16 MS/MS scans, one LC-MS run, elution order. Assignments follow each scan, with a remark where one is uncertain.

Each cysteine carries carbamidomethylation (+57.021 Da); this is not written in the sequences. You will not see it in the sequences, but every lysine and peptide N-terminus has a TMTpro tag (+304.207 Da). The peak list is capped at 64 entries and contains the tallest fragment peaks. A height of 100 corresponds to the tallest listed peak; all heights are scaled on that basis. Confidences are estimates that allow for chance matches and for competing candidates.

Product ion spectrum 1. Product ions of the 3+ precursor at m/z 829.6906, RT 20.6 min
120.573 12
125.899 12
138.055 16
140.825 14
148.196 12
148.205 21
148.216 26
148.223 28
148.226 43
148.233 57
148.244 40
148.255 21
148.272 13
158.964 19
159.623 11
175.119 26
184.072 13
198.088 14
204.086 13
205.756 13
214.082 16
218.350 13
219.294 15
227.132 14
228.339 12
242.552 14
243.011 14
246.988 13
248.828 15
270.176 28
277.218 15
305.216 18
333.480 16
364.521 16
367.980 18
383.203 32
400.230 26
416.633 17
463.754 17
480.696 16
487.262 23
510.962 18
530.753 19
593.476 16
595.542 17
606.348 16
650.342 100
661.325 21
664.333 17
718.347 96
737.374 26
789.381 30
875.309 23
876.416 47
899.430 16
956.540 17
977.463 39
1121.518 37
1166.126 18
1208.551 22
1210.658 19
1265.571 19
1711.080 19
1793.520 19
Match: SSGNSS(+79.97)SSGSGSGSTSAGSSSPGAR - 0.55; alternatively SSGNSSS(+79.97)SGSGSGSTSAGSSSPGAR - 0.20; alternatively SSGNSSSS(+79.97)GSGSGSTSAGSSSPGAR - 0.10; alternatively SSGNSSSSGS(+79.97)GSGSTSAGSSSPGAR - 0.05
Annotation (first sequence): y1 (175.119) | y4 (400.230) | y5 (487.262) | y7 (661.325) | y8 (718.347) | y9 (789.381) | y10 (876.416) | y11 (977.463) | y13 (1121.518) | y14 (1208.551) | y15 (1265.571) | b4 (650.342) | b5 (737.374) | y4-NH3 (383.203) | tag ion (305.216)

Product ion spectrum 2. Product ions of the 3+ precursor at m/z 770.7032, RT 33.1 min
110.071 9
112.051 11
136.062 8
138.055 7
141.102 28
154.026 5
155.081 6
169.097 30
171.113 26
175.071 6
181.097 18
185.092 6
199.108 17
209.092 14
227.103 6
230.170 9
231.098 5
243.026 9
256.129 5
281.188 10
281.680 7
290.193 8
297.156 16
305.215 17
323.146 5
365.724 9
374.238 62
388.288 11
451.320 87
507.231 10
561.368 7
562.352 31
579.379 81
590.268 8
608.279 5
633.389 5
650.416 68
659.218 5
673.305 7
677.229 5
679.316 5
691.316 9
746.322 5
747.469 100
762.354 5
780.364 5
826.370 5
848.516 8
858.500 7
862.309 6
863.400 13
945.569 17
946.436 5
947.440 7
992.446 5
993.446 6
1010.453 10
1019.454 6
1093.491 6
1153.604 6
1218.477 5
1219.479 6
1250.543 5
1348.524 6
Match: NTDQAT(+79.97)M(+15.99)PDNTAAQK - 0.50; alternatively NT(+79.97)DQATM(+15.99)PDNTAAQK - 0.25; alternatively NTDQATM(+15.99)PDNT(+79.97)AAQK - 0.10
Annotation (first sequence): y1 (451.320) | y2 (579.379) | y2^2 (290.193) | y3 (650.416) | y2-H2O (561.368) | y2-NH3 (562.352) | y2-NH3^2 (281.680) | y3-NH3 (633.389) | tag ion (305.215)

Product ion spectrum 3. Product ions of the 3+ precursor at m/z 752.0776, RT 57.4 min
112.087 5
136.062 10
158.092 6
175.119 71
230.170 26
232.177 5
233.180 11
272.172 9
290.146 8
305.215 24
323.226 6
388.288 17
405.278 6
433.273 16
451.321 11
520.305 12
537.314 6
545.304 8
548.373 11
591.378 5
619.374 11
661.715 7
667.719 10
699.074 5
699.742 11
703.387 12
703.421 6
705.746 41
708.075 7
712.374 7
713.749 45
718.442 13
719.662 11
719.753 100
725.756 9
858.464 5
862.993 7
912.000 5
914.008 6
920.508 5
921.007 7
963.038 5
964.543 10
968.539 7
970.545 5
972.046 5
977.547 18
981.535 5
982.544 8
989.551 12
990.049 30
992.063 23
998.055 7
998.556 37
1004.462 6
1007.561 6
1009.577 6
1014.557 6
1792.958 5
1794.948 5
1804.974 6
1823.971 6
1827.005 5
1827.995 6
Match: QSVVYGGKS(+79.97)TIRDR - 0.40; alternatively QSVVY(+79.97)GGKSTIRDR - 0.35; alternatively QSVVYGGKST(+79.97)IRDR - 0.20
Annotation (first sequence): y1 (175.119) | y2 (290.146) | b1 (433.273) | b2 (520.305) | b3 (619.374) | b4 (718.442) | y1-NH3 (158.092) | b6-H2O (920.508) | b7-H2O (977.547) | a1 (405.278) | a3 (591.378) | R-NH3 immonium (112.087) | tag ion (305.215)

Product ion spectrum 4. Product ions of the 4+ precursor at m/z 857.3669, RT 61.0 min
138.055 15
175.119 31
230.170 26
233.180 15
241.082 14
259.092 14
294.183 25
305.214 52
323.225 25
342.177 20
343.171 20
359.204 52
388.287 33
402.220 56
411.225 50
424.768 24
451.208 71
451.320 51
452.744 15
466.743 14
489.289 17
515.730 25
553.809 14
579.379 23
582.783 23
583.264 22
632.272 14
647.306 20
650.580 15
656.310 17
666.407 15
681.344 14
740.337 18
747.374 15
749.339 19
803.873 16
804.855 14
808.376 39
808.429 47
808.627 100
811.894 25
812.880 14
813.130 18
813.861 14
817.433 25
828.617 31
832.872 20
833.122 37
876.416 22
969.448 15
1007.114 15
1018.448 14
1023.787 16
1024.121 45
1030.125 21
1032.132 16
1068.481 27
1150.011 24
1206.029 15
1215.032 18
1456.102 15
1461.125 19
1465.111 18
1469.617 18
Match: GRS(+79.97)TDEYS(+79.97)EADEEEEEEEGKPSR - 0.75; alternatively GRS(+79.97)TDEY(+79.97)SEADEEEEEEEGKPSR - 0.20
Annotation (first sequence): y1 (175.119) | y3 (359.204) | y5^2 (424.768) | y6^2 (489.289) | y7^2 (553.809) | y10^2 (747.374) | y11^2 (811.894) | y12^2 (876.416) | y14^2 (969.448) | b3^2 (343.171) | b5^2 (451.208) | b6^2 (515.730) | y3-NH3 (342.177) | y16-H3PO4^2 (1068.481) | y17-H3PO4^2 (1150.011) | b3-H3PO4^2 (294.183) | b5-H3PO4^2 (402.220) | b6-H3PO4^2 (466.743) | parent-H3PO4^4 (832.872) | tag ion (305.214) | parent-H3PO4^4 M+1 (833.122)

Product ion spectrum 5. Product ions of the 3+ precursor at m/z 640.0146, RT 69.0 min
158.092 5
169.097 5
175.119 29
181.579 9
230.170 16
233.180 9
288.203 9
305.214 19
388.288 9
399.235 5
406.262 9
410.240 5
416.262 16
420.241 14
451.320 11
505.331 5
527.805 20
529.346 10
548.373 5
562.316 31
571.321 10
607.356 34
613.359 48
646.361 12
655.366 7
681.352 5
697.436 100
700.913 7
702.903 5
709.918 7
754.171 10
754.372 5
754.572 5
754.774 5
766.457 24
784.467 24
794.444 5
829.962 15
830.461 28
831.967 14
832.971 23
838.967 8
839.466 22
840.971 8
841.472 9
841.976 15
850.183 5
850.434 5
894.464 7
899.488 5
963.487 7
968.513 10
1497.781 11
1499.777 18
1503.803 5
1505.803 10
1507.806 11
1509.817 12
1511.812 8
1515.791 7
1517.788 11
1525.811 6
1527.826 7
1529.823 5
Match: DKSDS(+79.97)PAIQLR - 0.90; alternatively DKS(+79.97)DSPAIQLR - 0.10
Mods: phosphorylation on S5
Calculated monoisotopic mass: 1917.0218 Da
Annotation (first sequence): y1 (175.119) | y2 (288.203) | y3 (416.262) | y4 (529.346) | y6 (697.436) | b1 (420.241) | b4^2 (527.805) | y1-NH3 (158.092) | y3-NH3 (399.235) | y7-H3PO4 (766.457) | y9-H3PO4 (968.513) | y10-H3PO4^2 (700.913) | b5-H3PO4^2 (562.316) | b7-H3PO4^2 (646.361) | b8-H3PO4^2 (702.903) | parent-H3PO4^3 (607.356) | int(PAIQ) (410.240) | tag ion (305.214)

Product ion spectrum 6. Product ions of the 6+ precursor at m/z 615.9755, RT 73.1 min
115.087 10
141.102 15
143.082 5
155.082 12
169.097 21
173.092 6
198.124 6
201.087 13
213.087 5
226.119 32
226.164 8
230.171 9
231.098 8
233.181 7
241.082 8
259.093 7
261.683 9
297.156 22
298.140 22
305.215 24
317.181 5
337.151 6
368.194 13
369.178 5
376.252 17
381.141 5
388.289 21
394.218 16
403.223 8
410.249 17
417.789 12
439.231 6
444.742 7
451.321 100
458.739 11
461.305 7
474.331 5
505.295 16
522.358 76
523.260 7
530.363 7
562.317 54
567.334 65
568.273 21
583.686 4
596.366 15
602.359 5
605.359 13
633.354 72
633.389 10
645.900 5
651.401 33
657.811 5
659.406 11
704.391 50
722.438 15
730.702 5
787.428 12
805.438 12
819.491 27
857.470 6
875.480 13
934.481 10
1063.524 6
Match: AEGAATEEEGT(+79.97)PKESEPQAAAEPAEAK - 0.75; alternatively AEGAATEEEGTPKES(+79.97)EPQAAAEPAEAK - 0.25
Annotation (first sequence): y1 (451.321) | y1^2 (226.164) | y2 (522.358) | y2^2 (261.683) | y3 (651.401) | y4 (722.438) | y5 (819.491) | y5^2 (410.249) | b1 (376.252) | b2 (505.295) | b3 (562.317) | b4 (633.354) | b5 (704.391) | b6 (805.438) | b7 (934.481) | b8 (1063.524) | y3-H2O (633.389) | b6-H2O (787.428) | a4 (605.359) | int(AA-CO) (115.087) | int(PA-CO) (141.102) | int(AA) (143.082) | int(AT-H2O) (155.082) | int(PA) (169.097) | int(AT) (173.092) | int(PQ-CO) (198.124) | int(AE) (201.087) | int(TE-H2O) (213.087) | int(PQ) (226.119) | int(TE) (231.098) | int(EE-H2O) (241.082) | int(EE) (259.093) | int(PQA) (297.156) | int(AEP) (298.140) | int(PQAA) (368.194) | int(AAEP) (369.178) | int(PQAAA) (439.231) | int(PK) (530.363) | int(PQAAAE) (568.273) | int(PKE) (659.406) | int(PKESE) (875.480) | tag ion (305.215)

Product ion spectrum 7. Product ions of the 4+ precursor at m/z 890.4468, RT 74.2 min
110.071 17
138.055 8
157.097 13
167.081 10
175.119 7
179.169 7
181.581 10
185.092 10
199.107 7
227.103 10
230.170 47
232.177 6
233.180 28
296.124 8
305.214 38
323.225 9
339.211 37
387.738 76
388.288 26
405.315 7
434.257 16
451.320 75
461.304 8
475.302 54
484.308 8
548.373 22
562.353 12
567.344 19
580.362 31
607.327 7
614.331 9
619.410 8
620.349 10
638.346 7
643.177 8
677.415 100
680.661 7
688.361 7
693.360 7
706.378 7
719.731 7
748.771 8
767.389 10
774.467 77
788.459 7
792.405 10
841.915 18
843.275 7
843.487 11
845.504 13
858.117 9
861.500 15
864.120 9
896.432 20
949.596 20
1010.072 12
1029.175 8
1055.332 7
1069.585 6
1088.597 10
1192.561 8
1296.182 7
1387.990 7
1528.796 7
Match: EKT(+79.97)PS(+79.97)PKEEDEEPESPPEK - 0.80; alternatively EKT(+79.97)PSPKEEDEEPES(+79.97)PPEK - 0.15
Annotation (first sequence): y1 (451.320) | y2 (580.362) | y3 (677.415) | y3^2 (339.211) | y4 (774.467) | y4^2 (387.738) | y5 (861.500) | b1 (434.257) | b7^3 (614.331) | y2-H2O (562.353) | y5-H2O (843.487) | y7-H2O (1069.585) | b3-H3PO4 (949.596) | b3-H3PO4^2 (475.302) | b5-H3PO4^2 (607.327) | int(SP-CO) (157.097) | int(SP-H2O) (167.081) | int(SP) (185.092) | int(EP-CO) (199.107) | int(EP) (227.103) | tag ion (305.214)

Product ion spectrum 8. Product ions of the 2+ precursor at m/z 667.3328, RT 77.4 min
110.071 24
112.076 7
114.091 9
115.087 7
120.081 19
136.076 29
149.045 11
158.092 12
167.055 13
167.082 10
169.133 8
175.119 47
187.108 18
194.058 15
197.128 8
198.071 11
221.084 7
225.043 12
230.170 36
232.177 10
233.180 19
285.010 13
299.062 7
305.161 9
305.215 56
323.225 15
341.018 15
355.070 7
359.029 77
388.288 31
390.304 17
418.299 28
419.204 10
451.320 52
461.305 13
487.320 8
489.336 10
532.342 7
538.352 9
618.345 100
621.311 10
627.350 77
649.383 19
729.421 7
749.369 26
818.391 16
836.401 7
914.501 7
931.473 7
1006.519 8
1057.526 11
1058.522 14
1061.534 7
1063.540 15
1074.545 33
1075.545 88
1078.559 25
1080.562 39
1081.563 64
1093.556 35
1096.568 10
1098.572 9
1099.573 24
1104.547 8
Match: LS(+79.97)GAGGAGGFR - 0.99
Mods: phosphorylation on S2
Calculated monoisotopic mass: 1332.6512 Da
Annotation: y1 (175.119) | y7 (621.311) | y9 (749.369) | b1 (418.299) | y1-NH3 (158.092) | y2-NH3 (305.161) | y4-NH3 (419.204) | y10-H3PO4 (818.391) | b2-H3PO4 (487.320) | b6-H3PO4 (729.421) | b9-H3PO4 (914.501) | a1 (390.304) | parent-H3PO4^2 (618.345) | F immonium (120.081) | tag ion (305.215)

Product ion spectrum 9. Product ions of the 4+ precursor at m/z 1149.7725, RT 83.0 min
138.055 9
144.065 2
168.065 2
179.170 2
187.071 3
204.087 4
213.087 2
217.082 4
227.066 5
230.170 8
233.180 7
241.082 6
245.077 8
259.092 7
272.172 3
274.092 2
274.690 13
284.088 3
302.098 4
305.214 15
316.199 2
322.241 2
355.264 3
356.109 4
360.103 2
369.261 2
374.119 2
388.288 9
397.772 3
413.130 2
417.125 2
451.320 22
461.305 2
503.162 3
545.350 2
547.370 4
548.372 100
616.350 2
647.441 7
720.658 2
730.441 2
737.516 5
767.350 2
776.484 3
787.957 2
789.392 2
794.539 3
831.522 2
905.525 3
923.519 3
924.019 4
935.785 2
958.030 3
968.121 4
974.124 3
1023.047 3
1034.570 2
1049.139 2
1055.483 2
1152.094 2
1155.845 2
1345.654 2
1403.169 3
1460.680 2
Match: KGPPTQELDRDS(+79.97)EEEEEEDDEDGEDEEEVPK - 0.90
Mods: phosphorylation on S12
Calculated monoisotopic mass: 4595.0541 Da
Annotation: y1 (451.320) | y2 (548.372) | y2^2 (274.690) | y3 (647.441) | y4 (776.484) | y5 (905.525) | y6 (1034.570) | b1 (737.516) | b1^2 (369.261) | b2 (794.539) | b2^2 (397.772) | b5^2 (545.350) | b8^2 (730.441) | b9^2 (787.957) | b11^2 (923.519) | b12-H3PO4^2 (958.030) | int(GE) (187.071) | int(ED-CO) (217.082) | int(ED-H2O) (227.066) | int(EE-H2O) (241.082) | int(ED) (245.077) | int(EE) (259.092) | int(EDG-H2O) (284.088) | int(EDG) (302.098) | int(EED-H2O) (356.109) | int(EDD) (360.103) | int(EED) (374.119) | int(DEDG) (417.125) | int(EEED) (503.162) | tag ion (305.214) | b11^2 M+1 (924.019)

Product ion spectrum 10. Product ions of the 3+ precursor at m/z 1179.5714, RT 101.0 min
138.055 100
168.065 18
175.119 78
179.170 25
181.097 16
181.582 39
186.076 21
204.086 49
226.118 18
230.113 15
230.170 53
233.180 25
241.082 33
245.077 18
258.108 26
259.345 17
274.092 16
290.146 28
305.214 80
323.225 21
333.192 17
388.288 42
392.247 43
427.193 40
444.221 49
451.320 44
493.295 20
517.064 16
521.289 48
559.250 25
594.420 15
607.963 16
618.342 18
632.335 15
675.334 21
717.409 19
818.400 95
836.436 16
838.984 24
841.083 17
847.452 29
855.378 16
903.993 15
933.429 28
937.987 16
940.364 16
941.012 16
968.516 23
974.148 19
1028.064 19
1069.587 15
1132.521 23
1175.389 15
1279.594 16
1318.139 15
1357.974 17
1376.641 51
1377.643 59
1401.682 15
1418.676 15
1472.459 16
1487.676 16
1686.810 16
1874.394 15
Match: SEPVKEES(+79.97)SELEQPFAQDTSSVGPDR - 0.50; alternatively SEPVKEESS(+79.97)ELEQPFAQDTSSVGPDR - 0.40
Annotation (first sequence): y1 (175.119) | y2 (290.146) | y4 (444.221) | y8 (818.400) | y9 (933.429) | y11 (1132.521) | y12 (1279.594) | y13 (1376.641) | b1 (392.247) | b2 (521.289) | b3 (618.342) | b4 (717.409) | y4-NH3 (427.193) | y14-NH3 (1487.676) | b19-H2O^2 (1401.682) | a2 (493.295) | int(PFAQD) (559.250) | tag ion (305.214) | y13 M+1 (1377.643)

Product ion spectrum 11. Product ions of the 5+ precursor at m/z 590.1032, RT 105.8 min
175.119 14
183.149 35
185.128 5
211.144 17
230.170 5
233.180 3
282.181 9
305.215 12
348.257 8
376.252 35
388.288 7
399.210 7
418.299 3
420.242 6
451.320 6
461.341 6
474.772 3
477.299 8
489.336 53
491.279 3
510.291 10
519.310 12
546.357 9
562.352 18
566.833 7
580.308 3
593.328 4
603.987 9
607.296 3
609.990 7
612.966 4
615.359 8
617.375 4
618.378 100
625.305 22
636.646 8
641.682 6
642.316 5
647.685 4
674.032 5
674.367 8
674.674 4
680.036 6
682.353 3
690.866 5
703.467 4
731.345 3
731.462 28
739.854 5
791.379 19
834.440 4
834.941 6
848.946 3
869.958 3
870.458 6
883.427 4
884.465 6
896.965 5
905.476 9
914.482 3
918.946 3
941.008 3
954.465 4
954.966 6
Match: ALELPLAASSIPRPRT(+79.97)PS(+79.97)PESHR - 0.85; alternatively ALELPLAAS(+79.97)SIPRPRTPS(+79.97)PESHR - 0.05
Mods: phosphorylation on T16 and phosphorylation on S18
Calculated monoisotopic mass: 2945.4850 Da
Annotation (first sequence): y1 (175.119) | y3 (399.210) | y5 (625.305) | b1 (376.252) | b2 (489.336) | b3 (618.378) | b4 (731.462) | y5-H2O (607.296) | y7-H3PO4 (791.379) | y12-H3PO4^2 (739.854) | y15-H3PO4^2 (883.427) | y16-H3PO4^2 (918.946) | y17-H3PO4^2 (954.465) | a1 (348.257) | a2 (461.341) | a4 (703.467) | int(LP-CO) (183.149) | int(LA) (185.128) | int(LP) (211.144) | int(PLA) (282.181) | tag ion (305.215) | y17-H3PO4^2 M+1 (954.966)

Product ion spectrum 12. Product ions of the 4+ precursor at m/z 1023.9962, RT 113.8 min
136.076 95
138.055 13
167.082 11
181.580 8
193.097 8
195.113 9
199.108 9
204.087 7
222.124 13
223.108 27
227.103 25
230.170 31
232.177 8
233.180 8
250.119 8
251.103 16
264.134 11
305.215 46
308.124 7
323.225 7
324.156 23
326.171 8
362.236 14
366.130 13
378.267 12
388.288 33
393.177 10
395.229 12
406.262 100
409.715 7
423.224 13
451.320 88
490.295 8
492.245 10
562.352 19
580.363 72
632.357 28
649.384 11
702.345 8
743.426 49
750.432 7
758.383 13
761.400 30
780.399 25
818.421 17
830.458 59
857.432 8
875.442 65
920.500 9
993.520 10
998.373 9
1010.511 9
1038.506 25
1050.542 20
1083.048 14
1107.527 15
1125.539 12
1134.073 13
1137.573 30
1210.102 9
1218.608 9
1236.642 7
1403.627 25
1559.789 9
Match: TPEEGGYSYDISEKTTS(+79.97)PPEVSGYSYEK - 0.75; alternatively TPEEGGYSYDISEKT(+79.97)TSPPEVSGYSYEK - 0.10; alternatively TPEEGGYSYDISEKTT(+79.97)SPPEVSGYSYEK - 0.10
Annotation (first sequence): y1 (451.320) | y2 (580.363) | y3 (743.426) | y4 (830.458) | y5 (993.520) | y6 (1050.542) | y7 (1137.573) | y8 (1236.642) | y11 (1559.789) | y11^2 (780.399) | b1 (406.262) | b3 (632.357) | b4 (761.400) | b5 (818.421) | b6 (875.442) | b7 (1038.506) | b8 (1125.539) | b10 (1403.627) | b14^2 (1083.048) | y2-H2O (562.352) | b6-H2O (857.432) | b8-H2O (1107.527) | b17-H3PO4^2 (1218.608) | a1 (378.267) | a7 (1010.511) | int(PP) (195.113) | int(PE-CO) (199.108) | int(YS-CO) (223.108) | int(PE) (227.103) | int(YS) (251.103) | int(GYS) (308.124) | int(PPE) (324.156) | int(PEV) (326.171) | int(SYD) (366.130) | int(PPEV) (423.224) | int(SEK) (649.384) | int(SEKT) (750.432) | Y immonium (136.076) | tag ion (305.215)

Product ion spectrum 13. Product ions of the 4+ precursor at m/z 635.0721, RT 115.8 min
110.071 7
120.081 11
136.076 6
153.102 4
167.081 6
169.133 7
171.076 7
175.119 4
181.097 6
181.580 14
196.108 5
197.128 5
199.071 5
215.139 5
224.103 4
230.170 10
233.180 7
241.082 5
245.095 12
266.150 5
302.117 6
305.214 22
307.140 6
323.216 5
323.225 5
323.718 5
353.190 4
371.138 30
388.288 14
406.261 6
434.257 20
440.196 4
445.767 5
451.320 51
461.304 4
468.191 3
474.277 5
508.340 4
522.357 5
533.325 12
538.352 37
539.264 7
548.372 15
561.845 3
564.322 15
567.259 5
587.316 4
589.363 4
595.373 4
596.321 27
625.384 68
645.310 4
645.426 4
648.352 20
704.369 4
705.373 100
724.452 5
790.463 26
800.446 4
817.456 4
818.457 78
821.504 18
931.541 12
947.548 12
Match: EVDGLLTSEPM(+15.99)GS(+79.97)PVSSK - 0.99
Mods: oxidation on M11 and phosphorylation on S13
Calculated monoisotopic mass: 2536.2629 Da
Annotation: y1 (451.320) | y2 (538.352) | y3 (625.384) | y4 (724.452) | y5 (821.504) | y9^2 (645.310) | b1 (434.257) | b2 (533.325) | b3 (648.352) | b4 (705.373) | b5 (818.457) | b6 (931.541) | y6-H3PO4^2 (445.767) | y7-H3PO4 (947.548) | y7-H3PO4^2 (474.277) | y9-H3PO4^2 (596.321) | b5-H2O (800.446) | a1 (406.261) | a5 (790.463) | int(PV-CO) (169.133) | int(PV) (197.128) | int(LT) (215.139) | int(PM(+15.99)) (245.095) | int(PM(+15.99)G) (302.117) | tag ion (305.214)

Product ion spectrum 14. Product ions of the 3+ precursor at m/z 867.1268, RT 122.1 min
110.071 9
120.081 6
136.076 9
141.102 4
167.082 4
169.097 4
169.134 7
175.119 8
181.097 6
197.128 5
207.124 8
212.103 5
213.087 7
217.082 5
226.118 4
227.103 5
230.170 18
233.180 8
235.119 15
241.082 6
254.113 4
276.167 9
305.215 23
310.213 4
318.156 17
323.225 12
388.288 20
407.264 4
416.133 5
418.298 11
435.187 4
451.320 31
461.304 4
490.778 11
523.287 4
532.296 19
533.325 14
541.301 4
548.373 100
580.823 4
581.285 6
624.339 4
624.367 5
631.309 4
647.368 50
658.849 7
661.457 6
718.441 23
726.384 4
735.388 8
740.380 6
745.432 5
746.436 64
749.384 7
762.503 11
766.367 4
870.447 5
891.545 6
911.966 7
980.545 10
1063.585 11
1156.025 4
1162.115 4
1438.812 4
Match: LDNVPHT(+79.97)PSSYIETLPK - 0.99
Mods: phosphorylation on T7
Calculated monoisotopic mass: 2598.3592 Da
Annotation: y1 (451.320) | y2 (548.373) | y3 (661.457) | y4 (762.503) | y5 (891.545) | y10 (1438.812) | b1 (418.298) | b2 (533.325) | b3 (647.368) | b4 (746.436) | b6 (980.545) | b6^2 (490.778) | b7^2 (581.285) | b7-H3PO4 (1063.585) | b7-H3PO4^2 (532.296) | b8-H3PO4^2 (580.823) | b9-H3PO4^2 (624.339) | b11-H3PO4^2 (749.384) | b13-H3PO4^2 (870.447) | a4 (718.441) | int(VP-CO) (169.134) | int(VP) (197.128) | int(PH-CO) (207.124) | int(PH) (235.119) | int(PHT(+79.97)) (416.133) | int(PSSY) (435.187) | H immonium (110.071) | Y immonium (136.076) | tag ion (305.215)

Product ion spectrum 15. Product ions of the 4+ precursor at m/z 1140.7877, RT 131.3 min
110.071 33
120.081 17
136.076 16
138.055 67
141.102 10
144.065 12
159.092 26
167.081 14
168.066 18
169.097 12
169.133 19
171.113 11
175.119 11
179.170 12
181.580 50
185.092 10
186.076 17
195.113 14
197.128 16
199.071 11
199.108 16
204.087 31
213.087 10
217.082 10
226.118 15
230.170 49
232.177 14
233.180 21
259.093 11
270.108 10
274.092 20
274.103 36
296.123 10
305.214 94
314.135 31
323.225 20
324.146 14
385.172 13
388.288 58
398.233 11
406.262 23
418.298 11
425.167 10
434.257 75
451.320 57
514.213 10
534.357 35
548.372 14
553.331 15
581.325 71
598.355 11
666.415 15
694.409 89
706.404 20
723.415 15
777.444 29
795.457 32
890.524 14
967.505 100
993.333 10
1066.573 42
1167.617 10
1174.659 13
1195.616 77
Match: EFITGDVEPTDAESEWHS(+79.97)ENEEEEKLAGDM(+15.99)K - 0.35; alternatively EFITGDVEPTDAES(+79.97)EWHSENEEEEKLAGDM(+15.99)K - 0.35; alternatively EFITGDVEPT(+79.97)DAESEWHSENEEEEKLAGDM(+15.99)K - 0.20
Annotation (first sequence): y1 (451.320) | y2 (598.355) | b1 (434.257) | b2 (581.325) | b3 (694.409) | b4 (795.457) | b6 (967.505) | b7 (1066.573) | b8 (1195.616) | y2-CH4SO (534.357) | y4-CH4SO (706.404) | y6-CH4SO (890.524) | b4-H2O (777.444) | a1 (406.262) | a2 (553.331) | a3 (666.415) | a8 (1167.617) | int(PT-CO) (171.113) | int(TD-H2O) (199.071) | int(PT) (199.108) | int(TD) (217.082) | int(EE) (259.093) | int(TGD) (274.103) | int(PTD-H2O) (296.123) | int(PTD) (314.135) | int(WH) (324.146) | int(PTDA) (385.172) | int(PTDAE) (514.213) | H immonium (110.071) | F immonium (120.081) | W immonium (159.092) | tag ion (305.214)

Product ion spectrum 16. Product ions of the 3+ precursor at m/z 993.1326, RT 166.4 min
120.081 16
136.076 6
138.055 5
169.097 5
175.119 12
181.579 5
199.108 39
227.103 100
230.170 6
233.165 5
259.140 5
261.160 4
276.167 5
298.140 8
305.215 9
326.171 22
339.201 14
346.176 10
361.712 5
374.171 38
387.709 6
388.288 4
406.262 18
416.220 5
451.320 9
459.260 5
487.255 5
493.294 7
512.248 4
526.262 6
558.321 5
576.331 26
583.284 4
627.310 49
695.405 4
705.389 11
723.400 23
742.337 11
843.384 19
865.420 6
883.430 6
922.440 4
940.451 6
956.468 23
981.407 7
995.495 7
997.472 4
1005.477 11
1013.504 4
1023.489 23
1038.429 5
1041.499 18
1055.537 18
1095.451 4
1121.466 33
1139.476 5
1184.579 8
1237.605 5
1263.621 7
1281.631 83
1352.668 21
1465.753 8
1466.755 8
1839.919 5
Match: TST(+79.97)FCGTPEFLAPEVLTDTSYTR - 0.95; alternatively TS(+79.97)TFCGTPEFLAPEVLTDTSYTR - 0.05
Mods: phosphorylation on T3
Calculated monoisotopic mass: 2976.3789 Da
Annotation (first sequence): y1 (175.119) | y2 (276.167) | y4 (526.262) | y5 (627.310) | y6 (742.337) | y7 (843.384) | y8 (956.468) | y9 (1055.537) | y10 (1184.579) | y11 (1281.631) | y12 (1352.668) | y13 (1465.753) | b1 (406.262) | b2 (493.294) | b5 (981.407) | b6 (1038.429) | b7 (1139.476) | y2-NH3 (259.140) | y11-H2O (1263.621) | b3-H3PO4 (576.331) | b4-H3PO4 (723.400) | b5-H3PO4 (883.430) | b6-H3PO4 (940.451) | b7-H3PO4 (1041.499) | b7-H2O (1121.466) | int(AP) (169.097) | int(TP) (199.108) | int(PE) (227.103) | int(FL-CO) (233.165) | int(FL) (261.160) | int(APE) (298.140) | int(PEV) (326.171) | int(PEF) (374.171) | int(PEFL) (487.255) | F immonium (120.081) | Y immonium (136.076) | tag ion (305.215) | y13 M+1 (1466.755)

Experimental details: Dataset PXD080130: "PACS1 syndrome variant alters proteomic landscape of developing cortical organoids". organism=Homo sapiens. The sample: material: cortical organoids. Peptides were produced with trypsin as the protease. These are HCD spectra acquired on Orbitrap Fusion Lumos.